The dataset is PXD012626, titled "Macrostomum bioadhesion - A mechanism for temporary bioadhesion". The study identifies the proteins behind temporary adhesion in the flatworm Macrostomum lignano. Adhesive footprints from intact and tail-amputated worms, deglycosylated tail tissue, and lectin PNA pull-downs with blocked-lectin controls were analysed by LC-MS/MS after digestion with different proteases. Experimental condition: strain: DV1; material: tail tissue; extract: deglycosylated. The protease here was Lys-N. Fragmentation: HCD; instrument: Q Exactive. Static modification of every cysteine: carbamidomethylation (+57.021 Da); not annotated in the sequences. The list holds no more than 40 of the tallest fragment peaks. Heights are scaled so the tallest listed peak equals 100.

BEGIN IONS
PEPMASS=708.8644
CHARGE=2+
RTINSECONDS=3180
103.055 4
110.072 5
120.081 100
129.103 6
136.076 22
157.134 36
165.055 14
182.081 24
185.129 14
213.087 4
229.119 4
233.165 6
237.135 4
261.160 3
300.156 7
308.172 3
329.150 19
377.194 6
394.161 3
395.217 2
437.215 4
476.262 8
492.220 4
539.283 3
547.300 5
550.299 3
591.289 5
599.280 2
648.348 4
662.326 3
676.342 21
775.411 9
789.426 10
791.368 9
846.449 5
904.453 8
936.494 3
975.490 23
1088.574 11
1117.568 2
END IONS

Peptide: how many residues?
Number of residues: 13.

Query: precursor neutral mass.
A neutral mass of 1415.714 Da follows from (m/z − 1.00728) × 2.

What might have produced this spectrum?
1. AIDPAAHVAELFY | 99%

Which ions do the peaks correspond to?
  110.072 imm(H)
  120.081 imm(F)
  136.076 imm(Y)
  157.134 a2
  182.081 y1
  185.129 b2
  213.087 int. DP
  229.119 int. ID
  233.165 int. LF-CO
  237.135 int. HV
  261.160 int. LF
  300.156 b3
  308.172 int. AHV
  329.150 y2
  377.194 int. PAAH
  437.215 int. HVAE
  476.262 int. PAAHV
  539.283 b6
  547.300 int. PAAHVA
  648.348 a7
  676.342 b7
  775.411 b8
  846.449 b9
  975.490 b10
  1088.574 b11
  1117.568 y10

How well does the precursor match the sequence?
m/z (calc) = 708.8615; error = +4.0 ppm.

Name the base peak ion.
The peak at m/z 120.081 is the ion imm(F), which here means the immonium ion of phenylalanine.